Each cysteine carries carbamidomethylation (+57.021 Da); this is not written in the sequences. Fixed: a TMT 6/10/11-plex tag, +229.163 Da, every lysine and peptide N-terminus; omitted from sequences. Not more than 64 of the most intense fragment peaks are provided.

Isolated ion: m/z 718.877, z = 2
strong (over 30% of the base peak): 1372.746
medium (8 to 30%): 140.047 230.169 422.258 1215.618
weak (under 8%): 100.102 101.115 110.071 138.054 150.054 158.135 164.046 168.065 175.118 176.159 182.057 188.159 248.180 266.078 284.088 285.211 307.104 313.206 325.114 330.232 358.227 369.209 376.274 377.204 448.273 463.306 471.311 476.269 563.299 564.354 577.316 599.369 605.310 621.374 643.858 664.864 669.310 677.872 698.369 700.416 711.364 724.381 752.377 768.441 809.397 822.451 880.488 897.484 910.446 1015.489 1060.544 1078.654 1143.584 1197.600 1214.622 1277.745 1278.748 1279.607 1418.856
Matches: {"M(ox)YEFGTSK": "90%"}
Chemical formula: C59[13C]8H103N11[15N]2O19S; Monoisotopic mass: 1435.7423 Da; Cleavages seen: 7 of 7; Protein match: Coatomer subunit alpha (NEMVEDRAFT_v1g187173, A7S9A4); Neutral mass: 1435.739 Da; Order taken from the database: none
Interpreted peaks: 376.274 y1 | 463.306 y2 | 564.354 y3 | 621.374 y4 | 768.441 y5 | 897.484 y6 | 1060.544 y7 | 377.204 b1 | 669.310 b3 | 476.269 b2-CH4SO | 605.310 b3-CH4SO | 752.377 b4-CH4SO | 809.397 b5-CH4SO | 910.446 b6-CH4SO | 230.169 cleaved tag

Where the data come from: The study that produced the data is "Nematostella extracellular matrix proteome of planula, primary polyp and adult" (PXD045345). organism=Nematostella vectensis. The study defines the extracellular matrix proteome (matrisome) of the sea anemone Nematostella vectensis and how it changes across life stages. Decellularized mesoglea from planula larvae (3 dpf), primary polyps (10 dpf) and adults was analysed in biological triplicates by TMT9plex quantitative proteomics with high pH fractionation. Experimental condition: material: decellularized mesoglea (extracellular matrix). Digestion: trypsin. The data come from Q Exactive.